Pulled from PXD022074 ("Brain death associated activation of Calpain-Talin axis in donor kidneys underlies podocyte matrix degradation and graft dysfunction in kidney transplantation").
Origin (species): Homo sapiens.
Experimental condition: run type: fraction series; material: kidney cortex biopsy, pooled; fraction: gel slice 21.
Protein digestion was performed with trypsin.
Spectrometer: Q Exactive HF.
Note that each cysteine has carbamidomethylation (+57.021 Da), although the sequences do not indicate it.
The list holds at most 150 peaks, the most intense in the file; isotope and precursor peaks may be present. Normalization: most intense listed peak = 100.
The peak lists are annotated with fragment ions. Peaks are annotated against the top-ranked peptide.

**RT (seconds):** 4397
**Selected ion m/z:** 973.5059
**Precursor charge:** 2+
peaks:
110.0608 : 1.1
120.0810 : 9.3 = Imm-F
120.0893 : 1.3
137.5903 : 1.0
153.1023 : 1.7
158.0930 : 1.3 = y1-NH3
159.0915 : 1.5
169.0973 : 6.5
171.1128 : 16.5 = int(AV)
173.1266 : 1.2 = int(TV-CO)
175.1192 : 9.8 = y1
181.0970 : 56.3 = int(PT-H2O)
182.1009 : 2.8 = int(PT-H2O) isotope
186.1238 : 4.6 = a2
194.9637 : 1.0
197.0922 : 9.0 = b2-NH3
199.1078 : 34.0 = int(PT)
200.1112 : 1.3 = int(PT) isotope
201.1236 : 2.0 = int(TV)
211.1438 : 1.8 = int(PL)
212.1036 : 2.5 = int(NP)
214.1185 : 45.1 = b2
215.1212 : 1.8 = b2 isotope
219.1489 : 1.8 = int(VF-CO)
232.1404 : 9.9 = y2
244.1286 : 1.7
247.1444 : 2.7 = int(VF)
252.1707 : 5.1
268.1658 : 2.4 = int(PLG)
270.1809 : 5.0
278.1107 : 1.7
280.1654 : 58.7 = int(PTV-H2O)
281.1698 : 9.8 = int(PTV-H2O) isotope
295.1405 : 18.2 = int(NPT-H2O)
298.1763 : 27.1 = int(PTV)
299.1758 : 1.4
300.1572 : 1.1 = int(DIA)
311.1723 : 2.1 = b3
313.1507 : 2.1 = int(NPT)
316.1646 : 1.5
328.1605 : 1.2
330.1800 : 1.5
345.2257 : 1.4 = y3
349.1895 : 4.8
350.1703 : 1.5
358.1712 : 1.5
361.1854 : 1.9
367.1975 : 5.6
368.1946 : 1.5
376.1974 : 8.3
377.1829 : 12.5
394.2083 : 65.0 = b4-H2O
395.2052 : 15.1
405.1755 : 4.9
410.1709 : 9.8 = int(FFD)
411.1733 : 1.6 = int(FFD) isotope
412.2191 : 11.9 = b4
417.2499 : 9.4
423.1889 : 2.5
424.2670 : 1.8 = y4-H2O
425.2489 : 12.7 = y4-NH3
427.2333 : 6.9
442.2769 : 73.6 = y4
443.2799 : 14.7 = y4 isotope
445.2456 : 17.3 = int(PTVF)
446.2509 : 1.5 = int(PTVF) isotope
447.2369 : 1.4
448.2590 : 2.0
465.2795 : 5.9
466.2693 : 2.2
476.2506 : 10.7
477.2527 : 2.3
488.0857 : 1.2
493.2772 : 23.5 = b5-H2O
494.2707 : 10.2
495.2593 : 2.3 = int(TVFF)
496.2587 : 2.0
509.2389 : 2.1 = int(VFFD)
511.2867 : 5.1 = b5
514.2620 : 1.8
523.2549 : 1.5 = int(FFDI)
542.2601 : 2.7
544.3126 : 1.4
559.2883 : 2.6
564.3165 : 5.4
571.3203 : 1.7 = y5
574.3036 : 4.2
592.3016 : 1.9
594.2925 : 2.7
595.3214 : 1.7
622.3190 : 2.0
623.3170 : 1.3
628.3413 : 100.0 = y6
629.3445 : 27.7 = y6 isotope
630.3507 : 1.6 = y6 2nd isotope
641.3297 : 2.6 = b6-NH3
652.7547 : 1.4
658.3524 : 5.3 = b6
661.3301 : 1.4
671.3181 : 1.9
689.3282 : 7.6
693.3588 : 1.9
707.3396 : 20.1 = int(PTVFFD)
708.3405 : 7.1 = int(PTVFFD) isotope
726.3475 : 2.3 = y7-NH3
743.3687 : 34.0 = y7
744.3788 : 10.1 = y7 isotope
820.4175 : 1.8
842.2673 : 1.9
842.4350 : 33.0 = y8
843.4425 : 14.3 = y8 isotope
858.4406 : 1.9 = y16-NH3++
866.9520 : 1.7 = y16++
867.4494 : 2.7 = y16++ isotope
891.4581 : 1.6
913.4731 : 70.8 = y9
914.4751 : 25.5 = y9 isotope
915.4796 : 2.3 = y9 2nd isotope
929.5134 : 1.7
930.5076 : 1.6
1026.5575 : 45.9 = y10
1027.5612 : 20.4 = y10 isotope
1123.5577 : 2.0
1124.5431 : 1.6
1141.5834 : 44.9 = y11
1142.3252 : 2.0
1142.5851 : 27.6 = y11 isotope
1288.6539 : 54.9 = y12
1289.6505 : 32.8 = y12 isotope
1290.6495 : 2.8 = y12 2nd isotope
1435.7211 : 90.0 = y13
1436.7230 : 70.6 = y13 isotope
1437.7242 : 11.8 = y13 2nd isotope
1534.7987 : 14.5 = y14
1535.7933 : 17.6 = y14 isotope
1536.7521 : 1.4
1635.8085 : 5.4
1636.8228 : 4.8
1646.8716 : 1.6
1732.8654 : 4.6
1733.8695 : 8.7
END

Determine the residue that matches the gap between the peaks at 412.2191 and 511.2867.
Observed 99.0676, residue mass 99.0684, matched to valine (V).

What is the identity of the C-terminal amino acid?
Arginine, i.e. R.

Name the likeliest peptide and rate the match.
VNPTVFFDIAVDGEPLGR
Certainty: secure, 99%
Could also be: -

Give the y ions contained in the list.
y1, y2, y3, y4, y5, y6, y7, y8, y9, y10, y11, y12, y13, y14 and y16.

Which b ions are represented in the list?
b2, b3, b4, b5 and b6.